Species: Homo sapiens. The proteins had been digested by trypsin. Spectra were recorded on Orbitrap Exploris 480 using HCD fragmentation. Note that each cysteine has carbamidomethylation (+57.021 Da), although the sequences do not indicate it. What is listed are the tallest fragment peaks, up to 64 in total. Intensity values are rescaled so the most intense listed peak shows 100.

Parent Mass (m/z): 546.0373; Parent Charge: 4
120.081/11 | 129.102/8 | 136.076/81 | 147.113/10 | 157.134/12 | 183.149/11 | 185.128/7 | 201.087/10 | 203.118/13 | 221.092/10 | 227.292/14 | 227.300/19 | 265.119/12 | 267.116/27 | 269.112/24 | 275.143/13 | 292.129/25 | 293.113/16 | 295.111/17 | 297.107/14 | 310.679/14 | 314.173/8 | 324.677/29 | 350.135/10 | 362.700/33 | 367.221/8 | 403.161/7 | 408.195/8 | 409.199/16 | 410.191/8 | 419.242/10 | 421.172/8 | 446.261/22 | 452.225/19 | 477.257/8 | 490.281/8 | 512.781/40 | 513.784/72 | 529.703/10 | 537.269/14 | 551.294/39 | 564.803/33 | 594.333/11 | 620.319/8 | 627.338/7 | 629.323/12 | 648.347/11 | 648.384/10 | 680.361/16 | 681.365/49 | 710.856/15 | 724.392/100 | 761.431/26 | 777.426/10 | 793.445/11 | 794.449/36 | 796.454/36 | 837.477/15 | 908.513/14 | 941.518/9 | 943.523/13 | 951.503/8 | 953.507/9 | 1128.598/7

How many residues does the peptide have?
19 amino acid residues.

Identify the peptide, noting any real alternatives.
1) VTHNVPIYEGYALPHAIMR (confidence 0.99)

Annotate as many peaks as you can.
136.076 (Imm-Y), 292.129 (int GYA), 314.173 (y5^2), 324.677 (b6^2), 350.135 (int YEG), 362.700 (y6^2), 419.242 (y3), 421.172 (int EGYA), 452.225 (b4), 490.281 (y4), 551.294 (b5), 564.803 (y10^2), 620.319 (y11-H2O^2), 627.338 (y5), 629.323 (y11^2), 648.347 (b6), 710.856 (y12^2), 724.392 (y6), 761.431 (b7), 837.477 (y7), 908.513 (y8), 1128.598 (y10)